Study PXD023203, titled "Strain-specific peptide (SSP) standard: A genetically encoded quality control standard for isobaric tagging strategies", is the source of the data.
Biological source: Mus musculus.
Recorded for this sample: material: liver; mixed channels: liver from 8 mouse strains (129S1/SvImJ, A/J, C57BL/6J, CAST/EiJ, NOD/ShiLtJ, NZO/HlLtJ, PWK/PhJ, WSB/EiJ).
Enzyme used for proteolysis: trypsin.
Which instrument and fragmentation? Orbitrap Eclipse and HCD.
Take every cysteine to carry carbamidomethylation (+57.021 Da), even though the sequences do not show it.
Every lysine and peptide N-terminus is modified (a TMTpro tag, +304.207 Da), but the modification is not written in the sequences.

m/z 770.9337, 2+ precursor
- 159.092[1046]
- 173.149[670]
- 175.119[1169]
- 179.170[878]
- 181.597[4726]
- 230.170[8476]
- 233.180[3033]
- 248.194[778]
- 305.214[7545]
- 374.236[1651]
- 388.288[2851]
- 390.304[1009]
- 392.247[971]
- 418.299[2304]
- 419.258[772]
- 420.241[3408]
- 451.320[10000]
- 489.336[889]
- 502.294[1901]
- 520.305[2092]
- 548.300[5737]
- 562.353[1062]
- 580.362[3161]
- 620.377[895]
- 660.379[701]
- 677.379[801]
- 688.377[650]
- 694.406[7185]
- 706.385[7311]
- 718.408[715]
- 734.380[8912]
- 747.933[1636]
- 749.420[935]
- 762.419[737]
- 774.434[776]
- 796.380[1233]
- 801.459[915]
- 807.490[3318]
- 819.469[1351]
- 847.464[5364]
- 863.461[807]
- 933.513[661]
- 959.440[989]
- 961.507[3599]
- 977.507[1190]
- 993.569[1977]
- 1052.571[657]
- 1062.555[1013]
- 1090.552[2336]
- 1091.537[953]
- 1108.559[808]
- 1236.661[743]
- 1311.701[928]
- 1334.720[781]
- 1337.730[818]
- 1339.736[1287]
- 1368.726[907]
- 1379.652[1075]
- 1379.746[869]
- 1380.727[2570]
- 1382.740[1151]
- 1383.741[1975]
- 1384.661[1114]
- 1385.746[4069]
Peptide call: S[Formyl]QWLNEK (medium, 80%) or anything else (very low, 20%)
Observed mass: 1539.853 Da
Matched peaks:
| m/z | ion |
|---|---|
| 159.092 | imm(W) |
| 305.214 | cleaved tag |
| 392.247 | a1 |
| 420.241 | b1 |
| 451.320 | y1 |
| 520.305 | a2 |
| 548.300 | b2 |
| 562.353 | y2-H2O |
| 580.362 | y2 |
| 677.379 | y3-NH3 |
| 694.406 | y3 |
| 706.385 | a3 |
| 734.380 | b3 |
| 762.419 | precursor-NH3^2 |
| 807.490 | y4 |
| 819.469 | a4 |
| 847.464 | b4 |
| 933.513 | a5 |
| 961.507 | b5 |
| 993.569 | y5 |
| 1062.555 | a6 |
| 1090.552 | b6 |